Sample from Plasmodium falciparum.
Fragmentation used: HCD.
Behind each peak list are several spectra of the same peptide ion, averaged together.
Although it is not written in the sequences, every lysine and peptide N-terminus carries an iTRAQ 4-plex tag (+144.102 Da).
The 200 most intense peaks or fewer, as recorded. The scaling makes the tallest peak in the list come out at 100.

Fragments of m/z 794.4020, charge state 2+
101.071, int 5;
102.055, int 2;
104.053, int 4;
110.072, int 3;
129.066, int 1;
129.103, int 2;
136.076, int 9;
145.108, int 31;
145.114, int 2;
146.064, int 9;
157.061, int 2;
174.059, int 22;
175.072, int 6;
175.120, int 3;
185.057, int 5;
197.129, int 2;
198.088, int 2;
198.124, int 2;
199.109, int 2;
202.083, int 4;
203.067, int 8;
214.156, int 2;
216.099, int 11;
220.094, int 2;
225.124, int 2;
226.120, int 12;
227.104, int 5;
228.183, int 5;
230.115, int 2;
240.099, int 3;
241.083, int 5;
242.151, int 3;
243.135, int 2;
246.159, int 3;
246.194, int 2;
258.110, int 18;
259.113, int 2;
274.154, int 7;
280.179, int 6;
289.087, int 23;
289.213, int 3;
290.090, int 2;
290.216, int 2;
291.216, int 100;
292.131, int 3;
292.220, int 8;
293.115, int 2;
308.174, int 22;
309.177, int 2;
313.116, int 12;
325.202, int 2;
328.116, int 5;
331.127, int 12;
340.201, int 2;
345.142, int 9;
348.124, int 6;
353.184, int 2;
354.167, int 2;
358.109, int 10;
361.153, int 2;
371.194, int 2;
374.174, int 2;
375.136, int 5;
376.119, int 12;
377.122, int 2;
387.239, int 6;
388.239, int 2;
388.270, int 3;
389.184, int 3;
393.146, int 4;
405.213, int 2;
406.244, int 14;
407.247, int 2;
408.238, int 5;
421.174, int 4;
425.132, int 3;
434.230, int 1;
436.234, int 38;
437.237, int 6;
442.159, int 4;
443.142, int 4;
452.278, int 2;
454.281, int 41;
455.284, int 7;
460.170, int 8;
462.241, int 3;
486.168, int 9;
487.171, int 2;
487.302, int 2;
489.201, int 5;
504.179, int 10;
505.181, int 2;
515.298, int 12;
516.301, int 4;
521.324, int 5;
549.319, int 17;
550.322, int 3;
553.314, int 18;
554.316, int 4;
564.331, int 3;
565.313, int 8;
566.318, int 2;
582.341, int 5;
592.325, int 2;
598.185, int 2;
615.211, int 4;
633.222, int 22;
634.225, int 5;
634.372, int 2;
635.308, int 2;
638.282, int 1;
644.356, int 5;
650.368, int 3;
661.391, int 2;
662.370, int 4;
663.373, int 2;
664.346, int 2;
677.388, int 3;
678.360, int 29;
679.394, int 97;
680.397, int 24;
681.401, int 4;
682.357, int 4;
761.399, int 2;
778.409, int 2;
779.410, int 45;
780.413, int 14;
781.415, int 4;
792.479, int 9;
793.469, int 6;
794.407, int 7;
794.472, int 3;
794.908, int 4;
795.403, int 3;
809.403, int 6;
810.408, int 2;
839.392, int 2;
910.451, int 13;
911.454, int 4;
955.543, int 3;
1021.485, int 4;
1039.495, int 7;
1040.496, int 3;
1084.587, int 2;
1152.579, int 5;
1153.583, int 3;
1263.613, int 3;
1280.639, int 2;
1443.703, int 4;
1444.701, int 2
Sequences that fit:
1. YQIEMPEFDK (99%)
Molecular formula: C67[13C]6H110N14[15N]2O21S
Monoisotopic mass: 1586.7894 Da
Explained intensity: 43%
Bonds covered: 9 of 9
Stretches of unproven order: none
Interpreted peaks: 291.216 [y1] | 779.410 [y5] | 436.234 [b2] | 145.108 [cleaved tag] | 678.360 [b4] | 308.174 [b1] | 553.314 [y3] | 549.319 [b3] | 780.413 [y5 isotope] | 406.244 [y2] | 910.451 [y6] | 136.076 [imm. Y] | 292.220 [y1 isotope] | 1039.495 [y7] | 794.407 [prec++] | 280.179 [a1] | 809.403 [b5] | 437.237 [b2 isotope] | 521.324 [a3] | 1152.579 [y8] | 489.201 [internal PEFD] | 408.238 [a2] | 101.071 [imm. Q] | 911.454 [y6 isotope] | 682.357 [y4] | 554.316 [y3 isotope] | 794.908 [prec++ isotope] | 104.053 [imm. M] | 1021.485 [y7-H2O] | 781.415 [a5] | 550.322 [b3 isotope] | 650.368 [a4] | 1040.496 [y7 isotope] | 1263.613 [y9-NH3] | 795.403 [prec++ 2nd isotope] | 1153.583 [y8 isotope] | 371.194 [internal QIE] | 761.399 [y5-H2O] | 1280.639 [y9] | 374.174 [internal IEM] | 309.177 [b1 isotope] | 810.408 [b5 isotope] | 407.247 [y2 isotope] | 388.239 [y2-H2O] | 664.346 [y4-H2O] | 102.055 [imm. E] | 353.184 [internal QIE-H2O]